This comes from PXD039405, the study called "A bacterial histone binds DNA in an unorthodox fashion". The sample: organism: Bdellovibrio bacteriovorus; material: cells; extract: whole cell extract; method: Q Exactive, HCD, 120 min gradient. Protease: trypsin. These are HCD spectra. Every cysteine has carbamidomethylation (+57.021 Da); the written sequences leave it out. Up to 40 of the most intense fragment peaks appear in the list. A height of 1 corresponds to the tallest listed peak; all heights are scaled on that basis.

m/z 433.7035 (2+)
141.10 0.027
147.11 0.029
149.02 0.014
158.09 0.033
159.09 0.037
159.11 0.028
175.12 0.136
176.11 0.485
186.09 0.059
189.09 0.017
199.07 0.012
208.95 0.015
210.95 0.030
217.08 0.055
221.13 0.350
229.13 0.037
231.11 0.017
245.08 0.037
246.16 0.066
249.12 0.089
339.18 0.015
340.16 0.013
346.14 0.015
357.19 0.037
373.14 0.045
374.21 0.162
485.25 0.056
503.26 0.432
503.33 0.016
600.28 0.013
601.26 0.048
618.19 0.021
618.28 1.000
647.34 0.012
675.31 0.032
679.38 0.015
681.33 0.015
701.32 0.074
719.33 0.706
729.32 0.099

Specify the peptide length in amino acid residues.
It has 7 residues.

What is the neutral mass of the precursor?
With 1.00728 as the proton mass, (m/z − 1.00728) × 2 = 865.392 Da.

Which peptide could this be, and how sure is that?
#1 FTDEQAR	confident

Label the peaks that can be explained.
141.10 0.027 none
147.11 0.029 none
149.02 0.014 none
158.09 0.033 y1-NH3
159.09 0.037 none
159.11 0.028 none
175.12 0.136 y1
176.11 0.485 none
186.09 0.059 none
189.09 0.017 int(TD-CO)
199.07 0.012 int(TD-H2O)
208.95 0.015 none
210.95 0.030 none
217.08 0.055 int(TD)
221.13 0.350 a2
229.13 0.037 y2-NH3
231.11 0.017 b2-H2O
245.08 0.037 int(DE)
246.16 0.066 y2
249.12 0.089 b2
339.18 0.015 none
340.16 0.013 none
346.14 0.015 b3-H2O
357.19 0.037 y3-NH3
373.14 0.045 int(DEQ)
374.21 0.162 y3
485.25 0.056 y4-H2O
503.26 0.432 y4
503.33 0.016 none
600.28 0.013 y5-H2O
601.26 0.048 y5-NH3
618.19 0.021 none
618.28 1.000 y5
647.34 0.012 none
675.31 0.032 none
679.38 0.015 none
681.33 0.015 none
701.32 0.074 y6-H2O
719.33 0.706 y6
729.32 0.099 none

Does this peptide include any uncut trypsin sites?
No missed sites.

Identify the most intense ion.
The ion y5 accounts for m/z 618.28: the last 5 residues (DEQAR), charge 1+.

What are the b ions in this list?
b2.